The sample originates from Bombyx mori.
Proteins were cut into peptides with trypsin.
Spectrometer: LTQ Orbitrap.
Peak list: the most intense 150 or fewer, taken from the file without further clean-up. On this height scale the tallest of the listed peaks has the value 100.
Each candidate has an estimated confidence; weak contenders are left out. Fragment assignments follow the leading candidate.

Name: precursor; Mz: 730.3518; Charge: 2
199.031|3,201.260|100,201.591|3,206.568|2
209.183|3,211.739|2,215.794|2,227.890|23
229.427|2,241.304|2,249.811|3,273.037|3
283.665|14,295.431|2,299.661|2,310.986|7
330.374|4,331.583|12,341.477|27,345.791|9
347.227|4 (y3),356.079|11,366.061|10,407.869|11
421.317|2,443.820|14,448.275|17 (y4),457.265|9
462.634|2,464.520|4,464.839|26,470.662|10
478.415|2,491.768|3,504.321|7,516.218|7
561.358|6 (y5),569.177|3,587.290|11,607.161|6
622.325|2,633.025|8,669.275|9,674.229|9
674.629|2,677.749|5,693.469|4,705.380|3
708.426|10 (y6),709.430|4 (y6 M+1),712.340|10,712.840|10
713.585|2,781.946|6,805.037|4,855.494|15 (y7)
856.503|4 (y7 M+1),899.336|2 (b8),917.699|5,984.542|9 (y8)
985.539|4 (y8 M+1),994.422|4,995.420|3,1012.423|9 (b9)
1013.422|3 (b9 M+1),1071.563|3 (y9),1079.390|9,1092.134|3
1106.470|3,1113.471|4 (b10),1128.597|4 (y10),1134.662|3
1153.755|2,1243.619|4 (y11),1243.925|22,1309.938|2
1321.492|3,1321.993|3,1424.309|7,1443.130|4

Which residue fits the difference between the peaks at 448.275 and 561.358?
The step is 113.083; leucine or isoleucine (L/I) has residue mass 113.084 and matches it.

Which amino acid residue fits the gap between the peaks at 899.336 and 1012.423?
Gap of 113.087 observed, consistent with residue mass 113.084 for leucine or isoleucine (L/I).

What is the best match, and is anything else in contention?
DTN[+0.9840]GSQ[+0.9840]FFITTVK 99%